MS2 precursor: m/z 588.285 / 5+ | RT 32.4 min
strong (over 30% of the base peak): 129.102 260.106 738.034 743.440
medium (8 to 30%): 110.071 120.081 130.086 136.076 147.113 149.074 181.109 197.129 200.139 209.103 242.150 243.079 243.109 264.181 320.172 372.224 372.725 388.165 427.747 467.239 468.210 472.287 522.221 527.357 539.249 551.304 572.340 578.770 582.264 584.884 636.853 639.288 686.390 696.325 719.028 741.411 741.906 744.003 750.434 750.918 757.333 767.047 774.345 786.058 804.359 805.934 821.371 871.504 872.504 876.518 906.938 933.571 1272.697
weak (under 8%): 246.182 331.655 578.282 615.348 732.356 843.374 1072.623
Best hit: RYFDGSGGNNHAVEHYRETGYPLAVK, 90%
Modified residues: none
Elemental formula: C130H189N39O40
Calculated monoisotopic mass: 2936.3954 Da
Explained intensity: 31%
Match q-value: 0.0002
Stretches of unproven order: R1-Y2, G8-H15, Y16-Y21, P22-A24
Labelled peaks: imm(H) at 110.071, imm(F) at 120.081, y1-H2O+ at 129.102, y1-NH3+ at 130.086, imm(Y) at 136.076, y1+ at 147.113, y2+ at 246.182, y5++ at 264.181, b2+ at 320.172, b3+ at 467.239, y5+ at 527.357, b4+ at 582.264, prec-NH3^5 at 584.884, b5+ at 639.288, y19+++ at 719.028, y20+++ at 738.034, y21+++ at 767.047, y22+++ at 786.058, b21+++ at 804.359, b15++ at 821.371

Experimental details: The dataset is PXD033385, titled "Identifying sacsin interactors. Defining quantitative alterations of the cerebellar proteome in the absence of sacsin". Organisms in this study: Homo sapiens and Mus musculus. Recorded for this sample: strain: C57BL/6; material: cerebellum; genotype: wild type; extract: whole tissue lysate (8 M urea); method: Orbitrap Exploris 480. Enzymatic digestion was performed using trypsin. Fragmentation technique: HCD.